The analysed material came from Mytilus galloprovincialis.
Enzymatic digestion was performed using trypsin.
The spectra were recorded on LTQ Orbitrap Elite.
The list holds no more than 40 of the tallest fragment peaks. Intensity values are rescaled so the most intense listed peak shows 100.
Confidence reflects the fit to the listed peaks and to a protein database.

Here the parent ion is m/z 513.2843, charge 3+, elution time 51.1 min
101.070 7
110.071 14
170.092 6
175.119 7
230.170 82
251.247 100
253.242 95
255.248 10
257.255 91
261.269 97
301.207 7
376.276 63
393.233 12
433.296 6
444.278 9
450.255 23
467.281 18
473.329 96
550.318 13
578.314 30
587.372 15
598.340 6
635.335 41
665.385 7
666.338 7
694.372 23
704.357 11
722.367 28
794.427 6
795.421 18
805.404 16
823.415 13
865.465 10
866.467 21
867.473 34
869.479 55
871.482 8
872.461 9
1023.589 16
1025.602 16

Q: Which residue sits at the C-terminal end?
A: K = lysine.

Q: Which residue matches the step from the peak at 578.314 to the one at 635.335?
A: Subtraction gives 57.021, which matches the residue mass of glycine (G) (57.021).

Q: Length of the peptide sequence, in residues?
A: Its length is 10 residues.

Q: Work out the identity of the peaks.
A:
473.329: y2
230.170: cleaved tag
376.276: y1
635.335: b4
578.314: b3
722.367: b5
450.255: b2
694.372: a5
795.421: a6
805.404: b6-H2O
587.372: y3
550.318: a3
823.415: b6
393.233: b1
704.357: b5-H2O
101.070: imm Q

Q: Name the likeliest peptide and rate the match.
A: (+229.16)-YGQGSTQNPK(+229.16), 99%

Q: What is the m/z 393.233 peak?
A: At m/z 393.233: b1, corresponding to the first residue (Y), charge 1+.